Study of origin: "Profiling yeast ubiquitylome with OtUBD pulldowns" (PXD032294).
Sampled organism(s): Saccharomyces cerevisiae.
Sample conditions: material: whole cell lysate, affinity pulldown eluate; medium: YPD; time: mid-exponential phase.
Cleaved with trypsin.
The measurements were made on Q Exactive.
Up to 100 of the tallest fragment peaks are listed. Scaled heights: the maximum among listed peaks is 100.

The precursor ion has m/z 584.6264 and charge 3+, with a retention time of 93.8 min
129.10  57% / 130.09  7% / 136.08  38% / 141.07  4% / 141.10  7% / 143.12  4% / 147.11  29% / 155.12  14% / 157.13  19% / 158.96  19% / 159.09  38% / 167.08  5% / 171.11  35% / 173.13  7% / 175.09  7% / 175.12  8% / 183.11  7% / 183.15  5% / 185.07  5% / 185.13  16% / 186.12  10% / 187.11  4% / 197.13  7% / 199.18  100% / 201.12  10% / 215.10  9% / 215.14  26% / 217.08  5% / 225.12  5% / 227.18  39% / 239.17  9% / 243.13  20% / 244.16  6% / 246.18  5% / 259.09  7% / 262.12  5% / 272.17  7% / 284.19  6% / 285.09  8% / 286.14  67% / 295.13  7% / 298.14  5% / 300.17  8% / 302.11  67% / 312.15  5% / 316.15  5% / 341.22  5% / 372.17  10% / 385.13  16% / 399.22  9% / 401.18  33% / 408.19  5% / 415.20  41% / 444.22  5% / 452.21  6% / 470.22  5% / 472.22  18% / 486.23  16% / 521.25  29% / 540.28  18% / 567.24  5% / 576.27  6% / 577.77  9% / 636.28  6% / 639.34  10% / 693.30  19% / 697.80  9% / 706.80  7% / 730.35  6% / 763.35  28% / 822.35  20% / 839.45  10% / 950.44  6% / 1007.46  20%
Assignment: LIIEEFGKEGN(deam)STGEK
Assignment confidence: secure
Modified residues: deamidation on N11 | Chemical formula: C76H122N18O29 | Calculated monoisotopic mass: 1750.8625 Da | Share of listed intensity explained: 35% | Bond coverage: 10 of 15 | From protein: [NU+] prion formation protein 1 (NEW1, Q08972) | Residues: 163-178
Fragment assignments: 147.11 is y1 | 521.25 is y5 | 636.28 is y6 | 693.30 is y7 | 822.35 is y8 | 950.44 is y9 | 1007.46 is y10 | 577.77 is y11²⁺ | 706.80 is y13²⁺ | 763.35 is y14²⁺ | 227.18 is b2 | 129.10 is y1-H2O | 130.09 is y1-NH3 | 316.15 is y3-NH3 | 697.80 is y13-H2O²⁺ | 730.35 is b14-NH3²⁺ | 199.18 is a2 | 372.17 is int(IEE)